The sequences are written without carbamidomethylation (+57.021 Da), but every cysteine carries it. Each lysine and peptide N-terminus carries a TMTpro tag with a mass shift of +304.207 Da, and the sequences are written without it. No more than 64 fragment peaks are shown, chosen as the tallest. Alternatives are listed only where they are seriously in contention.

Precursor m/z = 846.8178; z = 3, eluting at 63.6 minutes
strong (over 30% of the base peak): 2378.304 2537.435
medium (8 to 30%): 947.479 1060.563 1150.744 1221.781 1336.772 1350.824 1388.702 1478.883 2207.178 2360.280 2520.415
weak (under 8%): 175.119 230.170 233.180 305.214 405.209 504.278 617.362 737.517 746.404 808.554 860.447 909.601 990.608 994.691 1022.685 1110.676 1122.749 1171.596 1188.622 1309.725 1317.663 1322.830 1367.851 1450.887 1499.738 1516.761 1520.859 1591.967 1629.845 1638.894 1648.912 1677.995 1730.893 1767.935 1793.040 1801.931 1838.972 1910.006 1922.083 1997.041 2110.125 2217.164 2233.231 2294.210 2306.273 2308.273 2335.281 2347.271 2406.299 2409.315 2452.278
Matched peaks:
- b5, 1150.74
- b8, 1478.88
- y8, 947.48
- b7, 1350.82
- y12, 1388.70
- y9, 1060.56
- b6, 1221.78
- b4, 1022.69
- y1, 175.12
- y10, 1188.62
- b3, 909.60
- y13, 1516.76
- b12, 1922.08
- y11, 1317.66
- b9, 1591.97
- y16, 1801.93
- y5, 617.36
- y7, 860.45
- y14, 1629.85
- b1, 737.52
- a5, 1122.75
- y3, 405.21
- b2, 808.55
- y15, 1730.89
- a8, 1450.89
- a4, 994.69
- y4, 504.28
- y13-NH3, 1499.74
- y6, 746.40
- intact tag, 305.21
- a7, 1322.83
- b11, 1793.04
- y10-NH3, 1171.60
Candidate: KATLQAEQLSNELVTER
Probability correct: 99%
PTMs: only the fixed ones | Intensity explained: 41% | Bond coverage: 15 of 16 | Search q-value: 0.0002 | Protein: Myosin-11 (Fragments) (Myh11, Q63862) | Taxon: Rattus norvegicus

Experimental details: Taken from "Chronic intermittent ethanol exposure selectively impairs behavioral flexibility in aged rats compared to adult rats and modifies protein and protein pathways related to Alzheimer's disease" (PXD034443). The sample material stems from Rattus norvegicus. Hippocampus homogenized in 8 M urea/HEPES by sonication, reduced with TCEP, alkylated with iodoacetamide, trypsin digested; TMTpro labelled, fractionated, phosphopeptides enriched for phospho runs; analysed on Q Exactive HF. Conditions of this sample: material: hippocampus; time: aged (70 weeks old at start); tmt mix: ethanol gavage and water gavage rats; fraction: 4. Digestion enzyme: trypsin. Note that the instrument was Q Exactive HF.